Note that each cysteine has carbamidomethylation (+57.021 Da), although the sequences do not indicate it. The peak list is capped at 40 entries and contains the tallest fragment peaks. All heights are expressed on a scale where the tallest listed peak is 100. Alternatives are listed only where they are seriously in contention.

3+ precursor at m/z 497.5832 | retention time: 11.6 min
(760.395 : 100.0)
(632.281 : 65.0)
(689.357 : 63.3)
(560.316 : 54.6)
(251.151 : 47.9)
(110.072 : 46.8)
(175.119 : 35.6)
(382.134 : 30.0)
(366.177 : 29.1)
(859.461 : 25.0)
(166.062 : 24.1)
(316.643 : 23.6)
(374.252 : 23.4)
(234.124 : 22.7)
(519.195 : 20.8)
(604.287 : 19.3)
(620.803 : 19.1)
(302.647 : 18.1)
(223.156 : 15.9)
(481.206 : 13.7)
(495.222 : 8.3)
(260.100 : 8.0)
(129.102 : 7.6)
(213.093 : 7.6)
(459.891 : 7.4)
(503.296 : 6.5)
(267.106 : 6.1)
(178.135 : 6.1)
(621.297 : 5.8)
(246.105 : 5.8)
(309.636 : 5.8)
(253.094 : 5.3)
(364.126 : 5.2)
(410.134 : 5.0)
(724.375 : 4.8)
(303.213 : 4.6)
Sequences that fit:
* LHDEHVAEGEAKR (prob. 0.99)
Calculated monoisotopic mass: 1489.7274 Da; Precursor error: +0.3 ppm; Intensity explained: 84%; Backbone bonds with an ion: 12 of 12; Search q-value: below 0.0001; Measured neutral mass: 1489.728 Da
Assignments: [(110.07, "immonium H"), (175.12, "y(1)"), (223.16, "a(2)"), (251.15, "b(2)"), (253.09, "internal HD"), (303.21, "y(2)"), (316.64, "b(5)++"), (364.13, "internal HDE-H2O"), (366.18, "b(3)"), (374.25, "y(3)"), (382.13, "internal HDE"), (459.89, "y(12)+++"), (481.21, "internal DEHV"), (495.22, "b(4)"), (503.30, "y(4)"), (519.20, "internal HDEH"), (560.32, "y(5)"), (604.29, "a(5)"), (620.80, "y(11)++"), (632.28, "b(5)"), (689.36, "y(6)"), (760.40, "y(7)"), (859.46, "y(8)")]

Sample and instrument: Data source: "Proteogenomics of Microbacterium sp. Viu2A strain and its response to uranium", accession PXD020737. Taxon: Microbacterium sp. The protease used was trypsin. Acquired on Q Exactive HF.